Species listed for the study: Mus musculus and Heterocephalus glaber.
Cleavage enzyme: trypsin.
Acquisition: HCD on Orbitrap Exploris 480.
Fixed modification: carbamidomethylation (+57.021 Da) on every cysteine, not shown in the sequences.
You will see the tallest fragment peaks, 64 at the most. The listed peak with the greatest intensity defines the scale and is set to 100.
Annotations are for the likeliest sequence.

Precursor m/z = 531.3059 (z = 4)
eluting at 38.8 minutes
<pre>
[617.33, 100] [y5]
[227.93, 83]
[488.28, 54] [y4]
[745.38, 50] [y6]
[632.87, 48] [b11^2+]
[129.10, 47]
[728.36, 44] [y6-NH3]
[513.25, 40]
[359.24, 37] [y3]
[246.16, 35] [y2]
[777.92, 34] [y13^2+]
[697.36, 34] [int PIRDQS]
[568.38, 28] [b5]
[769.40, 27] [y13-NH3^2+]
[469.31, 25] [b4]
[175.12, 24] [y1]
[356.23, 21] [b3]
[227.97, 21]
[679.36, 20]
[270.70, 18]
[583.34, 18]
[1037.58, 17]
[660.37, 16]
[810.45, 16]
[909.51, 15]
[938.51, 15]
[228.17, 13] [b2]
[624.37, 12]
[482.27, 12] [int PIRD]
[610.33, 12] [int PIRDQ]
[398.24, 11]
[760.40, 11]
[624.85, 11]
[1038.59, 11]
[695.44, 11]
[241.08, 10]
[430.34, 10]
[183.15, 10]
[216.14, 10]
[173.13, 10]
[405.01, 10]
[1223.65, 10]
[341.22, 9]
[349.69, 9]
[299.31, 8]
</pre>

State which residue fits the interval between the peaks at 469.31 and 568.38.
The step is 99.07; valine (V) has residue mass 99.07 and matches it.

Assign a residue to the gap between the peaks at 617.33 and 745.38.
Taking the difference yields 128.05, in agreement with glutamine (Q), residue mass 128.06.

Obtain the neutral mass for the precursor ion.
Using (m/z − 1.00728) × 4, the mass is 2121.194 Da.

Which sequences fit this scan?
VKQLVPIRDQSLQEELAR (0.99)

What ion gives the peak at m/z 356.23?
The m/z 356.23 peak is b3, meaning the first 3 residues (VKQ), charge 1+.

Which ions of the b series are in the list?
b2, b3, b4, b5 and b11.

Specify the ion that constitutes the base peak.
m/z: 617.33 | Ion: y5 | Description: the last 5 residues (EELAR), charge 1+